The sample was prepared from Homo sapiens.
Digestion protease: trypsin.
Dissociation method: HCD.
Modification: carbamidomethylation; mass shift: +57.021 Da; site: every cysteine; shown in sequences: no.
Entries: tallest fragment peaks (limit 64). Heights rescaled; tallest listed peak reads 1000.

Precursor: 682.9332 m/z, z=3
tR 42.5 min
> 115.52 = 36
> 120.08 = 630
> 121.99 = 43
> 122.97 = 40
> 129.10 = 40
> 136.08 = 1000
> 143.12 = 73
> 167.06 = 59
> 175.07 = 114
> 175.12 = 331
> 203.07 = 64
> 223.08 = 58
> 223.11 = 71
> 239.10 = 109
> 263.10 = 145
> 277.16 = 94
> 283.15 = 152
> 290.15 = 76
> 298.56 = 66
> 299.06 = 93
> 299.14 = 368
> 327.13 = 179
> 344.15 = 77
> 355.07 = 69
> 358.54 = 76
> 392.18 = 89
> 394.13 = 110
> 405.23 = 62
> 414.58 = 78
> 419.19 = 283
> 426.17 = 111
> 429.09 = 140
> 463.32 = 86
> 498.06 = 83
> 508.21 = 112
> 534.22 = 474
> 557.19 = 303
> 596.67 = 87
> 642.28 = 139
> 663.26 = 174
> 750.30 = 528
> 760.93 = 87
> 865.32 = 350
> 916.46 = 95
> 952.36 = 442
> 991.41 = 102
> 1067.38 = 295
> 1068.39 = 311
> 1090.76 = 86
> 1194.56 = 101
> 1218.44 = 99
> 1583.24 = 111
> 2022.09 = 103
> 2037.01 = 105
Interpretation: YYDDIYFDSDSEDEDR
Confidence: 99%
Close rivals: none in contention
Backbone bonds with an ion: 11 of 15; Source protein: E2F-associated phosphoprotein (EAPP, Q56P03); Residues: 101-116; Organism: Homo sapiens; Residues whose order the peaks leave open: I5-F7
What each peak is:
120.08	imm F
136.08	imm Y
175.07	int(DS-CO)
175.12	y1
203.07	int(DS)
263.10	int(FD)
277.16	int(IY)
290.15	y2
299.14	a2
327.13	b2
344.15	int(DDI)
394.13	int(YDD)
419.19	y3
426.17	int(YFD)
534.22	y4
557.19	b4
663.26	y5
750.30	y6
865.32	y7
952.36	y8
1067.38	y9
1068.39	y9 M+1